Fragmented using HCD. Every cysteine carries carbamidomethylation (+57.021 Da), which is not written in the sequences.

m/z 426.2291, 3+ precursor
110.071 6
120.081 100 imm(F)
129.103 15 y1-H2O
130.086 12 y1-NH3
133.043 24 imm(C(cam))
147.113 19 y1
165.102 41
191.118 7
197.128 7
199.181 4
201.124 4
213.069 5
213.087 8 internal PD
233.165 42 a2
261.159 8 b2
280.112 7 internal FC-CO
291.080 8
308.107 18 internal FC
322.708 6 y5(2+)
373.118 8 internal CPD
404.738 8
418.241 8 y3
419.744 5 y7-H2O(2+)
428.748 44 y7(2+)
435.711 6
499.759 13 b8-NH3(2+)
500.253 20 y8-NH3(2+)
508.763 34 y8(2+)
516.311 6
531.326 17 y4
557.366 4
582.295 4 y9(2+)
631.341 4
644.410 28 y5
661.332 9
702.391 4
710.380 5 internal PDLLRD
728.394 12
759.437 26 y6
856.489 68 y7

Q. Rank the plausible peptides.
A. LFCPDLLRDK (confidence 99%)

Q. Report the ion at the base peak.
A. The peak at m/z 120.081 belongs to imm(F), i.e. the immonium ion of phenylalanine.

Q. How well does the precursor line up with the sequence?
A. From the calculated m/z, 426.2288, an error of +0.7 ppm follows.

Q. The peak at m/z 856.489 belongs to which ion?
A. For m/z 856.489, the assignment is y7: the last 7 residues (PDLLRDK), charge 1+.